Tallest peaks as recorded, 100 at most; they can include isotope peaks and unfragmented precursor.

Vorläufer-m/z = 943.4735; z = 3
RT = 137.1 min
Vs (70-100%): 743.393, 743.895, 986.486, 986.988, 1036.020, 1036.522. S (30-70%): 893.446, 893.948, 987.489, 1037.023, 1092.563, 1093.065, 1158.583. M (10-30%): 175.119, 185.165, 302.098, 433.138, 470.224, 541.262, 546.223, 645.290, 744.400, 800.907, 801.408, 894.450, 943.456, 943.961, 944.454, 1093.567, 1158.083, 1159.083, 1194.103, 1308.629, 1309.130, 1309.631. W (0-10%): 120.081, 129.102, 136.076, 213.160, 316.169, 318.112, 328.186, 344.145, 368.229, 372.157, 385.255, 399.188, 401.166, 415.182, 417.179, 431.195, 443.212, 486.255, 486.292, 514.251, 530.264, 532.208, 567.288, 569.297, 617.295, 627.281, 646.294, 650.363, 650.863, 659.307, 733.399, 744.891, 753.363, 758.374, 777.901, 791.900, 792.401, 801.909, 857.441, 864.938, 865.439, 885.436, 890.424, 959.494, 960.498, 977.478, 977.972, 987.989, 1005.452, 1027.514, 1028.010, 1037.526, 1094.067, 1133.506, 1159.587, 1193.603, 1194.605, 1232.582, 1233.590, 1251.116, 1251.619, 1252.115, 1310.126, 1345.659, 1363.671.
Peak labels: 175.119 [y1]; 385.255 [y3]; 733.399 [y6]; 959.494 [y8]; 650.363 [y11++]; 743.393 [y13++]; 800.907 [y14++]; 864.938 [y15++]; 893.446 [y16++]; 986.486 [y17++]; 1036.020 [y18++]; 1092.563 [y19++]; 1158.083 [y20++]; 1193.603 [y21++]; 1251.116 [y22++]; 1308.629 [y23++]; 213.160 [b2]; 328.186 [b3]; 443.212 [b4]; 514.251 [b5]; 645.290 [b6]; 758.374 [b7]; 857.441 [b8]; 368.229 [y3-NH3]; 791.900 [y14-H2O++]; 977.478 [y17-H2O++]; 1027.514 [y18-NH3++]; 627.281 [b6-H2O]; 185.165 [a2]; 486.255 [a5]; 617.295 [a6]; 302.098 [internal DDA]; 316.169 [internal AMI]; 318.112 [internal DAM]; 344.145 [internal LDD]; 415.182 [internal LDDA]; 431.195 [internal DAMI]; 433.138 [internal DDAM]; 136.076 [immonium Y]; 646.294 [b6 isotope]; 650.863 [y11++ isotope]; 743.895 [y13++ isotope]; 744.400 [y13++ 2nd isotope]; 792.401 [y14-H2O++ isotope]; 801.408 [y14++ isotope]; 801.909 [y14++ 2nd isotope]; 865.439 [y15++ isotope]; 893.948 [y16++ isotope]; 894.450 [y16++ 2nd isotope]; 960.498 [y8 isotope]; 977.972 [y17-H2O++ isotope]; 986.988 [y17++ isotope]; 987.489 [y17++ 2nd isotope]; 987.989 [y17++ 3rd isotope]; 1028.010 [y18-NH3++ isotope]; 1036.522 [y18++ isotope]; 1037.023 [y18++ 2nd isotope]; 1037.526 [y18++ 3rd isotope]; 1093.065 [y19++ isotope]; 1093.567 [y19++ 2nd isotope]; 1094.067 [y19++ 3rd isotope]; 1158.583 [y20++ isotope]; 1159.083 [y20++ 2nd isotope]; 1159.587 [y20++ 3rd isotope]; 1194.103 [y21++ isotope]; 1194.605 [y21++ 2nd isotope]; 1251.619 [y22++ isotope]; 1252.115 [y22++ 2nd isotope]; 1309.130 [y23++ isotope]; 1309.631 [y23++ 2nd isotope]; 1310.126 [y23++ 3rd isotope]
Proposed peptides: {"VLDDAMIVWGQN(deam)GEALRPEQGYPIR": 0.99}
PTMs: deamidation on N12
Monoisotopic mass: 2827.3963 Da
Precursor error: +0.8 ppm
Share of listed intensity explained: 86%
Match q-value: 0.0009
Stretches of unproven order: V1-L2, G13-E14, A15-R17, P18-E19, Q20-Y22, P23-I24

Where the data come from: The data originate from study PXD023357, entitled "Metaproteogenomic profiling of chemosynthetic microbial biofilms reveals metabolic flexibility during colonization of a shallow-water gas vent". Sample conditions: organism: microbial mat metagenome (Epsilon- and Gammaproteobacteria); material: filamentous microbial biofilm; setting: shallow-water marine gas vent, about 3 m depth; extract: total protein, Laemmli buffer and urea, in-gel trypsin digest; method: label-free nanoLC-MS/MS, C18, Q Exactive HF, data-dependent acquisition. Digestion: trypsin.